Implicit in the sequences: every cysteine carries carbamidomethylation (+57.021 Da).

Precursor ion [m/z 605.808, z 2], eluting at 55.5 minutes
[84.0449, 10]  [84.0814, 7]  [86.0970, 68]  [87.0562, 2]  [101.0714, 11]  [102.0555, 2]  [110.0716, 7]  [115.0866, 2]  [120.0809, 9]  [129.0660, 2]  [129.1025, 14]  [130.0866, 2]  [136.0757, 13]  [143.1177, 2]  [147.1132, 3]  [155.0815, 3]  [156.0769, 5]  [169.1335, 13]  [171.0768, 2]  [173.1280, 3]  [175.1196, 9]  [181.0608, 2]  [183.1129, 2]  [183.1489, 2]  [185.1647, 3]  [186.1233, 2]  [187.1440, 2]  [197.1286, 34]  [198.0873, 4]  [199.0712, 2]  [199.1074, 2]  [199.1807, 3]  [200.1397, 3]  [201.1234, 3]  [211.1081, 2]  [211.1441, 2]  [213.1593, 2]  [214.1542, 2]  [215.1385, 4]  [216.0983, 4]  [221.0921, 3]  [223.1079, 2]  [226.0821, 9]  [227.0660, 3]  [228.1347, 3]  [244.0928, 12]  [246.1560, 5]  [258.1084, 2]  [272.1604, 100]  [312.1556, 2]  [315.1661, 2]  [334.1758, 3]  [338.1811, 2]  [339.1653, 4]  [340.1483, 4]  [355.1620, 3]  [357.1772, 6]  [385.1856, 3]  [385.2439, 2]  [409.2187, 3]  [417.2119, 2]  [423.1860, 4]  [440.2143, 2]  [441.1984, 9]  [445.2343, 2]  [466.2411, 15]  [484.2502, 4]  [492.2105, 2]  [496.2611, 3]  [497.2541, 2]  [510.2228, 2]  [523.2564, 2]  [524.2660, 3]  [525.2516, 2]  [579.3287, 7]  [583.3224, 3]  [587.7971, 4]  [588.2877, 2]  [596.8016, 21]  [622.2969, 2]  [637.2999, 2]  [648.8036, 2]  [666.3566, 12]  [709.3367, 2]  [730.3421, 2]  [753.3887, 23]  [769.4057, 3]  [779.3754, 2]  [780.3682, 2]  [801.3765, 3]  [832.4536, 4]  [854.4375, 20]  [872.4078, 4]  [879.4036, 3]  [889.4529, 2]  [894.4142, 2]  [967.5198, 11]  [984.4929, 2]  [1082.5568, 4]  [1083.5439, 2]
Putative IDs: {"QDLTSSIGAYR": "99%"}
Molecular formula: C51H83N15O19
Calculated mass: 1209.5990 Da
Intensity explained: 52%
Cleavages seen: 10 of 10
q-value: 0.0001
From protein: Uncharacterized protein (GL50803_0015499, A8B8S8)
Residues: 150-160
Protein's organism: Giardia intestinalis
Fragment assignments: 175.1196 y(1), 338.1811 y(2), 409.2187 y(3), 466.2411 y(4), 579.3287 y(5), 666.3566 y(6), 753.3887 y(7), 854.4375 y(8), 967.5198 y(9), 1082.5568 y(10), 244.0928 b(2), 357.1772 b(3), 226.0821 b(2)-H2O, 227.0660 b(2)-NH3, 339.1653 b(3)-H2O, 340.1483 b(3)-NH3, 440.2143 b(4)-H2O, 441.1984 b(4)-NH3, 101.0714 a(1), 216.0983 a(2), 596.8016 p-H2O++, 129.0660 int GA, 173.1280 int SI-CO, 183.1129 int SI-H2O, 187.1440 int LT-CO, 197.1286 int LT-H2O, 201.1234 int SI, 215.1385 int LT, 84.0449 Imm-Q-NH3, 86.0970 Imm-L/I, 136.0757 Imm-Y

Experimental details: The biological material was derived from Giardia lamblia ATCC 50803. The sample: material: trophozoite cells; medium: TYI-S-33; strain: WB-C6; genotype: parental, metronidazole sensitive. Proteolytic enzyme: trypsin. How were the spectra acquired? On Q Exactive Plus, using HCD.